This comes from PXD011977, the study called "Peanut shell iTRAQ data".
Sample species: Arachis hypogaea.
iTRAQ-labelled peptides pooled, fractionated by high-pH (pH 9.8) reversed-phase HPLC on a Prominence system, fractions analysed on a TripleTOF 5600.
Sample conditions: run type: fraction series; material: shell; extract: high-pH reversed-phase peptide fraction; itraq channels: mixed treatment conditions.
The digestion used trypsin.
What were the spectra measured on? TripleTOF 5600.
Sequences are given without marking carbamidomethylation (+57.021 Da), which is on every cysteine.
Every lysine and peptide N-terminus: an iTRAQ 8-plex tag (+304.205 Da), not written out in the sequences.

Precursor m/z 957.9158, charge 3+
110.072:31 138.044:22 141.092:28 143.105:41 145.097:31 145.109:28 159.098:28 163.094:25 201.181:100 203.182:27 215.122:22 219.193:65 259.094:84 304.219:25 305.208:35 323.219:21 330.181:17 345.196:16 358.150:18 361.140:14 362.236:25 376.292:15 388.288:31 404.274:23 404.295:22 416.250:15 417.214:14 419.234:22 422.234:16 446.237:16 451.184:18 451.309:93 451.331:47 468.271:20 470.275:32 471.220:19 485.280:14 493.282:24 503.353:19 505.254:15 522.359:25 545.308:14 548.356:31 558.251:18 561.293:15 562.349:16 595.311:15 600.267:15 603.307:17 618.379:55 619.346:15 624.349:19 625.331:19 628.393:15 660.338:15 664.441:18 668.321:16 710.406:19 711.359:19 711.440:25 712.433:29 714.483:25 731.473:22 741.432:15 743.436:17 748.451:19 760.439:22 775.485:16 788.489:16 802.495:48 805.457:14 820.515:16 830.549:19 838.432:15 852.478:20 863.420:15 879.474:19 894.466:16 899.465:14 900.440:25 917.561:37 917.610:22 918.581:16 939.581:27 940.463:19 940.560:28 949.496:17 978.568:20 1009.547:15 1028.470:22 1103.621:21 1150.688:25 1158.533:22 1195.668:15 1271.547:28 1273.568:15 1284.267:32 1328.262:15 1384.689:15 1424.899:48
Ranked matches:
* VVDLAHLVANKWPGVAAAK (confidence 90%)
Elemental formula: C112[13C]21H219N34[15N]3O32; Calculated monoisotopic mass: 2870.7262 Da; Error: -0.2 ppm; Observed mass: 2870.726 Da
Peak annotations: 522.359 -> y2, 664.441 -> y4, 820.515 -> y6, 917.561 -> y7, 404.274 -> b1, 503.353 -> b2, 618.379 -> b3, 731.473 -> b4, 802.495 -> b5, 470.275 -> b6(2+), 376.292 -> a1, 110.072 -> imm. H